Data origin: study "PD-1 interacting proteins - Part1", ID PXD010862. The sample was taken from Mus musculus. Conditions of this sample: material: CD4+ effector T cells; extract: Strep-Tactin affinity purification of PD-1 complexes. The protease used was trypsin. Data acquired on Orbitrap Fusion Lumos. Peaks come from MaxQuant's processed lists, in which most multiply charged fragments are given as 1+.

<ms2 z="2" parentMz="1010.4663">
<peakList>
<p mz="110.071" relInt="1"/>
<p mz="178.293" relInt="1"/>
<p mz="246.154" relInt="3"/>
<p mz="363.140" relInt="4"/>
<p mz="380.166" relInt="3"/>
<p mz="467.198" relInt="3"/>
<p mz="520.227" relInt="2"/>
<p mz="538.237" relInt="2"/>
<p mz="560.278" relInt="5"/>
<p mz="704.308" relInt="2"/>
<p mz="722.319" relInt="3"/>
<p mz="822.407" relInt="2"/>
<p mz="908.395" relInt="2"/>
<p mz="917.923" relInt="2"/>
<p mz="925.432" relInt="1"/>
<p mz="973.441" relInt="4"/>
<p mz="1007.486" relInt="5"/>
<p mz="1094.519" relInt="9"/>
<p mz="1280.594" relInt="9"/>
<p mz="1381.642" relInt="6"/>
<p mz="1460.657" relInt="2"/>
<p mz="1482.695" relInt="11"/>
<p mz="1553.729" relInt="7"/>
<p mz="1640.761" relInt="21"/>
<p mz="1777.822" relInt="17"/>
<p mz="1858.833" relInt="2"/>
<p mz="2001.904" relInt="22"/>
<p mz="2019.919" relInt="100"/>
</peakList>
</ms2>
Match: NAH[Carbamidomethyl]SATTWSGQYVGGAEAR
Probability correct: 0.55
Alternatives: [Carbamidomethyl]-NAHSATTWSGQYVGGAEAR - 0.20
Neutral mass: 2018.918 Da
Explained peaks, assuming the first: 110.071 is imm H, 246.154 is y2, 363.140 is b3-NH3, 380.166 is b3, 467.198 is b4, 520.227 is b5-H2O, 538.237 is b5, 560.278 is y6, 722.319 is b7-H2O, 822.407 is y8, 908.395 is b8-H2O, 917.923 is y17 2+, 1007.486 is y10, 1094.519 is y11, 1280.594 is y12, 1381.642 is y13, 1460.657 is b13, 1482.695 is y14, 1553.729 is y15, 1640.761 is y16, 2019.919 is prec